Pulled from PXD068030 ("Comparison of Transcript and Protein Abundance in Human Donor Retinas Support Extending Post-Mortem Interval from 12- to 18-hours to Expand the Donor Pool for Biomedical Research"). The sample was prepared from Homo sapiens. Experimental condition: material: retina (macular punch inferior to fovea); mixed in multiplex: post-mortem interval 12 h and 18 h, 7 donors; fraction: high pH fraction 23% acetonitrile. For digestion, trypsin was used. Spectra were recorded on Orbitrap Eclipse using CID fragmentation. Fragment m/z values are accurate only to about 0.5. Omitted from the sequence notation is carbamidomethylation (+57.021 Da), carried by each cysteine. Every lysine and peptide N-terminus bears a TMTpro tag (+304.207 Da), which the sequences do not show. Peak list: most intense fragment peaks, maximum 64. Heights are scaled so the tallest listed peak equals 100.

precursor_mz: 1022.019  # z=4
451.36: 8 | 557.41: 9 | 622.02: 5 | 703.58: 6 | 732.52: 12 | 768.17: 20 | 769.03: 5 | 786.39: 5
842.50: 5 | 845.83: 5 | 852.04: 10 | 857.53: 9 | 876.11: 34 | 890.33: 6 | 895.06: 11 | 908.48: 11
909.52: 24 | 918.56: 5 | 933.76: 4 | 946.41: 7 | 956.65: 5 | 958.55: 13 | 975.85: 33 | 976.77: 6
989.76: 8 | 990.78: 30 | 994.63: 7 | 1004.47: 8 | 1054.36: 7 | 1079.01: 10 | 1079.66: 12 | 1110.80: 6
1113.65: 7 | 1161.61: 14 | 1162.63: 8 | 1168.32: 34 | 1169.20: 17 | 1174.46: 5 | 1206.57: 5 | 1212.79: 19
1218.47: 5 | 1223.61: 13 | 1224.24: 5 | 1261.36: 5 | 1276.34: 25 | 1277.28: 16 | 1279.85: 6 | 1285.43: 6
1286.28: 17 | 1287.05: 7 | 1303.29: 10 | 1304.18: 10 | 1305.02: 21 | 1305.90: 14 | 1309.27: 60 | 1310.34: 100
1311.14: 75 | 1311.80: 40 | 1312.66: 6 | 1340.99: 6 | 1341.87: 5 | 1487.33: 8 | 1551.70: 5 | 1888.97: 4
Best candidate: LMQQLQDLEECREELDTDEYEETKK (confident)
Share of listed intensity explained: 27%; Bond coverage: 13 of 24; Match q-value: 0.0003; Protein's organism: Homo sapiens
Fragment ions: 451.36 y1 | 557.41 y4²⁺ | 622.02 y5²⁺ | 768.17 y7²⁺ | 852.04 y15³⁺ | 876.11 y9²⁺ | 895.06 y16³⁺ | 918.56 b5 | 933.76 y10²⁺ | 975.85 y18³⁺ | 989.76 b13²⁺ | 1113.65 y4 | 1161.61 b7 | 1162.63 b7 isotope | 1168.32 b16²⁺ | 1218.47 b17²⁺ | 1223.61 y24³⁺ | 1276.34 b18²⁺